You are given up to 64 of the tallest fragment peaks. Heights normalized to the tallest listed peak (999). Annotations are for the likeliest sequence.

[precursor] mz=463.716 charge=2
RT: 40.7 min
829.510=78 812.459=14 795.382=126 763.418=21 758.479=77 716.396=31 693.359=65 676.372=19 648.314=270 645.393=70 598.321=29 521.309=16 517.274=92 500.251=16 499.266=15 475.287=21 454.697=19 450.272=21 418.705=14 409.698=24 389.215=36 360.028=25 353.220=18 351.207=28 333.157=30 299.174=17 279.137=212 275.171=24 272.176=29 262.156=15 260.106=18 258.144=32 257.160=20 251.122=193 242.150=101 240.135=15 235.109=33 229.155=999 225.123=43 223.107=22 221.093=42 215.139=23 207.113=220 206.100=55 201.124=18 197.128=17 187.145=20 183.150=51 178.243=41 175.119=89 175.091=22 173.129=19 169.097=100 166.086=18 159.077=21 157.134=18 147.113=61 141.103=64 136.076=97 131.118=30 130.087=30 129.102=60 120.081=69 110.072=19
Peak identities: y1 +R at 175.12; y3 +VD at 389.22; y4 +Q at 517.27; y5 +M at 648.31; y6 +F at 795.38; y4-H2O at 499.27; y4-NH3 at 500.25; a2 at 251.12; immonium F at 120.08
Match: MFMQVDR (0.98)
PTMs: none; Elemental formula: C39H63N11O11S2; Bond coverage: 5 of 6; Termini: one end was not made by the enzyme

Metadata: This one is from Moorella thermoacetica ATCC 39073. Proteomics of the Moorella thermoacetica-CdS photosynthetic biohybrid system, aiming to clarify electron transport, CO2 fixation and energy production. Sample conditions: strain: ATCC 39073. Digestion protease: trypsin. Precursors were fragmented using HCD; instrument: Orbitrap Fusion Lumos.